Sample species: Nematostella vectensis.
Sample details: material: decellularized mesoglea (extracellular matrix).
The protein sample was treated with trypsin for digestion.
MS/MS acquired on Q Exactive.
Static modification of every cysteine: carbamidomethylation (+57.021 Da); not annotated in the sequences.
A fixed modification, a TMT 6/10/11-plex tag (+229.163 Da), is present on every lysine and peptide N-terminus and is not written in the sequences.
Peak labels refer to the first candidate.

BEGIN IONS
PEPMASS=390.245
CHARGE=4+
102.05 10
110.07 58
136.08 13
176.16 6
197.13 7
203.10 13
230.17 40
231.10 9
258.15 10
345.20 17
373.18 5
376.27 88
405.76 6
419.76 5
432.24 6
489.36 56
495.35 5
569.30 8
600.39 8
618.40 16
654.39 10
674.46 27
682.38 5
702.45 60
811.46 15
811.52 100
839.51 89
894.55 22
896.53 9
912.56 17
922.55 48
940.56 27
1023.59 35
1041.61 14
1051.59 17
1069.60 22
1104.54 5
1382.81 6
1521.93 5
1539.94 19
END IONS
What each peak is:
376.27  y1
489.36  y2
618.40  y3
345.20  b1
702.45  b2
839.51  b3
940.56  b4
1069.60  b5
600.39  y3-H2O
922.55  b4-H2O
1051.59  b5-H2O
674.46  a2
811.52  a3
912.56  a4
1041.61  a5
203.10  TE-CO internal
231.10  TE internal
102.05  imm E
110.07  imm H
230.17  cleaved tag
Rank 1: DKHTEIK
Est. probability: 99%
Alternative assignments: none
Elemental formula: C61[13C]12H123N14[15N]3O19; Calculated mass: 1556.9495 Da; Bonds covered: 6 of 6; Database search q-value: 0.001; Species: Nematostella vectensis; Measured neutral mass: 1556.951 Da; Residues the ladder does not order: none